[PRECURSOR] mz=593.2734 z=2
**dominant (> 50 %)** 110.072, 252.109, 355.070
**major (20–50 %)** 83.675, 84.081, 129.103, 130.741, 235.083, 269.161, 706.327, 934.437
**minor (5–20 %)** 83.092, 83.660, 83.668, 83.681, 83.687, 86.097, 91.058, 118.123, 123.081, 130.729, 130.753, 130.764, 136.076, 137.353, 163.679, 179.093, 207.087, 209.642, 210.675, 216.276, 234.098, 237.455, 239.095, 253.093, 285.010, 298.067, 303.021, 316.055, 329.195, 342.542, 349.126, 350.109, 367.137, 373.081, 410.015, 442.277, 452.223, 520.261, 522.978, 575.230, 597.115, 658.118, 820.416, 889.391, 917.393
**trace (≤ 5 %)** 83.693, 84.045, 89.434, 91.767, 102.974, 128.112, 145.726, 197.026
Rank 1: NHDLGENHHL, probability 0.99
Modifications: none | Mass error: -0.0 ppm | Intensity explained: 44% | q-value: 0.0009 | Observed mass: 1184.532 Da
Peak labels:
- imm(E-H2O), 84.045
- imm(L/I), 86.097
- imm(H), 110.072
- b2-H2O, 234.098
- b2-NH3, 235.083
- b2, 252.109
- int(HD), 253.093
- y2, 269.161
- b3-H2O, 349.126
- b3-NH3, 350.109
- b3, 367.137
- y4, 520.261
- y6, 706.327
- a8, 889.391
- b8, 917.393
- y8, 934.437

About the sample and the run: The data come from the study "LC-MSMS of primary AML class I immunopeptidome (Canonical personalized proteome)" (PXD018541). Sampled organism(s): Homo sapiens. The sample: material: leukemic blasts; clinical group: acute myeloid leukemia; extract: MHC class I peptides. Which protease was used? None; the peptides were measured undigested. Which instrument? Q Exactive HF.